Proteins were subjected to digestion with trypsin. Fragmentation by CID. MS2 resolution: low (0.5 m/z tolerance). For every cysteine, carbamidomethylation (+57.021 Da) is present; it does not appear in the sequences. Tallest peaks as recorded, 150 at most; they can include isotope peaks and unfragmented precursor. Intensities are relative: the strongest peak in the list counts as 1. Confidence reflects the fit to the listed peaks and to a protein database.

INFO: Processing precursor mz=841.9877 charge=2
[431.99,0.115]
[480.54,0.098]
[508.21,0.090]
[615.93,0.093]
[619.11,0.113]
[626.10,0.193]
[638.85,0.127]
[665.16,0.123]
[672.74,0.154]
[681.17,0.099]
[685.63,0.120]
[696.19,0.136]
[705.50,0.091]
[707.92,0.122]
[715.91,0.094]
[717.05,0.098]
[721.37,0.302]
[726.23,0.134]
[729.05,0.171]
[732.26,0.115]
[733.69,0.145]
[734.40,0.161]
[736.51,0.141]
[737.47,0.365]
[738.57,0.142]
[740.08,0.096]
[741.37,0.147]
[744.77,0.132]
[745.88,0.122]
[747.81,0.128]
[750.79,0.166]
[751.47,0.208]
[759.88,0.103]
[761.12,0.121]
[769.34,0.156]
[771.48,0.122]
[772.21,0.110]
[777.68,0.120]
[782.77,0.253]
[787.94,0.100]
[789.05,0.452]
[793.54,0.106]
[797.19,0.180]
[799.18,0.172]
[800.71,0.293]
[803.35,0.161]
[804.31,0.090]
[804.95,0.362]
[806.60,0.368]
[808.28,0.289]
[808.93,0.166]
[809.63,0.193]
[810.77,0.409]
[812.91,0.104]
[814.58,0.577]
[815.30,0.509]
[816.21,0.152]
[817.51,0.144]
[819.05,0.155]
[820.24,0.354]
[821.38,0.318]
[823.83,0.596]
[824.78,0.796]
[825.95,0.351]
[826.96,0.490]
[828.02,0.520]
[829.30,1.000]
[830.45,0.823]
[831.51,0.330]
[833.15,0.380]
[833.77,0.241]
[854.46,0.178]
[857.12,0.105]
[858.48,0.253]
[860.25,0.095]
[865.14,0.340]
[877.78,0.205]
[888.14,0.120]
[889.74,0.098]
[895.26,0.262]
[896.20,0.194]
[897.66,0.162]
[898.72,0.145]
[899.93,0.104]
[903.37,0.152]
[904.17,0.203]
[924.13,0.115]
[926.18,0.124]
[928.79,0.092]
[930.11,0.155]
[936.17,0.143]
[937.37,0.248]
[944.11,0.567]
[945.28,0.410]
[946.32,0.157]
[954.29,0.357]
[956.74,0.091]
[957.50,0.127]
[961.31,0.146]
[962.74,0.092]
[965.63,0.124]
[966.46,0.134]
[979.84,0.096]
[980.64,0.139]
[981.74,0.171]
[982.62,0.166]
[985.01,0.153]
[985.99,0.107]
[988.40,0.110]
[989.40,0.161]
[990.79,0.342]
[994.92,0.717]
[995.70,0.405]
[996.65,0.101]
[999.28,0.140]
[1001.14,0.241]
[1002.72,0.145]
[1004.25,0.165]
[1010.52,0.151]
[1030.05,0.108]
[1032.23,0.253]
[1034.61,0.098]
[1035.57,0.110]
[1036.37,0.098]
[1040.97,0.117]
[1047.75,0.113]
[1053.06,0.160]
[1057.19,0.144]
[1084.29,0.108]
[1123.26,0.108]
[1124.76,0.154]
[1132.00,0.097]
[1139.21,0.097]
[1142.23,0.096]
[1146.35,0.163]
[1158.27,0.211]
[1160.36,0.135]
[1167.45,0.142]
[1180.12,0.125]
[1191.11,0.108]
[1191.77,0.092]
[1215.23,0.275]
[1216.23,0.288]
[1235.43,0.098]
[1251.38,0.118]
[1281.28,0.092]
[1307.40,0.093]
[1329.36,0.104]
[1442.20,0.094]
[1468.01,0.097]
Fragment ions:
  721.37 y14^2 or b7-H2O
  833.15 parent-H2O^2
Assignment: QLLIGTIGDQVLGLDK, moderate
Measured neutral mass: 1681.961 Da